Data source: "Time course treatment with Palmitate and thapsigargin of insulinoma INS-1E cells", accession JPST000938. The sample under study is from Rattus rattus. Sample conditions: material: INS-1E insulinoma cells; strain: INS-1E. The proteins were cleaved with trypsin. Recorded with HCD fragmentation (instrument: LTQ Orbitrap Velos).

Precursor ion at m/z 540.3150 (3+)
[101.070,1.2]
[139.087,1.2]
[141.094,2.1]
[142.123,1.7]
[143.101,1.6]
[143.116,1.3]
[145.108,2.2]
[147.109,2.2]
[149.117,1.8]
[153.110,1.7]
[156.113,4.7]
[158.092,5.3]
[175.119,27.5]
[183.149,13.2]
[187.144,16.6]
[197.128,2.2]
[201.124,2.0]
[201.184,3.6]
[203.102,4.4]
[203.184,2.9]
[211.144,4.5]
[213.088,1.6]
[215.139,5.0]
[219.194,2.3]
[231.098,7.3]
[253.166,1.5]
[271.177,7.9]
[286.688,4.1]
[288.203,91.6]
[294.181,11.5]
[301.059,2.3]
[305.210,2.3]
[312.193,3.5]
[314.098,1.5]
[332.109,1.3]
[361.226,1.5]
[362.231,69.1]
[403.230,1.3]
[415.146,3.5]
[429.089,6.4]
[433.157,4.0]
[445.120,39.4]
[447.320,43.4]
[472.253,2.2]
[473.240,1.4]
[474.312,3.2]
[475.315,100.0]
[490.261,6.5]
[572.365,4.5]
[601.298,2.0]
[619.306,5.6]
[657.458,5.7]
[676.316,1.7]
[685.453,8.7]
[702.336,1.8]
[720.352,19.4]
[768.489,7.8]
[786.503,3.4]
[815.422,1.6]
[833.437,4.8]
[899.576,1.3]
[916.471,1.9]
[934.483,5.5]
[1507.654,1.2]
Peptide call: (itraq8)-GLPITITESDIR
Estimated confidence: confident, 99%
PTMs: an iTRAQ 8-plex tag on the N-terminus
Chemical formula: C64[13C]7H123N18[15N]O23
Precursor error: -0.8 ppm
Explained intensity: 84%
Backbone bonds with an ion: 11 of 11
Protein match: RNA-binding protein 5 (Rbm5, B2GV05)
Protein positions: 104-115
Residues whose order the peaks leave open: none
Peak assignments:
* 175.119 = y1
* 288.203 = y2
* 403.230 = y3
* 490.261 = y4
* 619.306 = y5
* 720.352 = y6
* 833.437 = y7
* 934.483 = y8
* 362.231 = b1
* 475.315 = b2
* 572.365 = b3
* 685.453 = b4
* 786.503 = b5
* 899.576 = b6
* 158.092 = y1-NH3
* 271.177 = y2-NH3
* 472.253 = y4-H2O
* 473.240 = y4-NH3
* 601.298 = y5-H2O
* 702.336 = y6-H2O
* 815.422 = y7-H2O
* 916.471 = y8-H2O
* 768.489 = b5-H2O
* 447.320 = a2
* 657.458 = a4
* 183.149 = LP-CO internal
* 187.144 = IT-CO internal
* 197.128 = IT-H2O internal
* 203.102 = TE-CO internal
* 211.144 = LP internal
* 213.088 = TE-H2O internal
* 215.139 = IT internal
* 231.098 = TE internal
* 294.181 = PIT-H2O internal
* 312.193 = PIT internal
* 314.098 = ESD-H2O internal
* 332.109 = ESD internal
* 433.157 = TESD internal
* 305.210 = cleaved tag